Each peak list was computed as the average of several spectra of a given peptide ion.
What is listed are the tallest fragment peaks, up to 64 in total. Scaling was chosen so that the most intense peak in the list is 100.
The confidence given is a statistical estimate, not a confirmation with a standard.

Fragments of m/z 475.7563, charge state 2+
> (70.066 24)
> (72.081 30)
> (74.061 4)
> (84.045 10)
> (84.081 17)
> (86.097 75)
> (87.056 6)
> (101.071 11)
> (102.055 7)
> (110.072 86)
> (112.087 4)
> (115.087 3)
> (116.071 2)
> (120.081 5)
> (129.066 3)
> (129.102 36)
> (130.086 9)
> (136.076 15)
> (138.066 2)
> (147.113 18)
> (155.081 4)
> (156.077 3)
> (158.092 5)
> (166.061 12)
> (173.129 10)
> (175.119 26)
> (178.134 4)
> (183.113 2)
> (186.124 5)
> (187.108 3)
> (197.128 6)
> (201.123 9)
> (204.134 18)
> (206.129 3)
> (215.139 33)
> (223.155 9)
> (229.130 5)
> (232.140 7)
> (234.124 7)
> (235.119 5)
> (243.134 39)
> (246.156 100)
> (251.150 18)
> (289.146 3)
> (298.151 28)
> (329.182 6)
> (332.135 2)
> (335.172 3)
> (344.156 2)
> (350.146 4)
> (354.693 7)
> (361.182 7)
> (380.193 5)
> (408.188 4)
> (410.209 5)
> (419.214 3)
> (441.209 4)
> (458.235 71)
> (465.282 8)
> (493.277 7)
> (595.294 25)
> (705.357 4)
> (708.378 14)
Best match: LEIHPDAR
Probability: 99%
Modified residues: none; Molecular formula: C41H67N13O13; Theoretical neutral mass: 949.4981 Da; Share of listed intensity explained: 71%
Marked peaks:
70.066 → immonium P
84.045 → immonium E-H2O
86.097 → immonium L/I
102.055 → immonium E
110.072 → immonium H
112.087 → immonium R-NH3
158.092 → y1-NH3+
175.119 → y1+
215.139 → a2+
223.155 → internal IH-CO
229.130 → y2-NH3+
235.119 → internal HP
243.134 → b2+
246.156 → y2+
251.150 → internal IH
289.146 → y5-H2O++
298.151 → y5++
344.156 → y3-NH3+
350.146 → internal HPD
354.693 → y6++
361.182 → y3+
380.193 → internal EIH
410.209 → y7-H2O++
419.214 → y7++
441.209 → y4-NH3+
458.235 → y4+
465.282 → a4+
493.277 → b4+
595.294 → y5+
705.357 → b6+
708.378 → y6+

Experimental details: The sample was taken from Escherichia coli. Fragmentation used: HCD.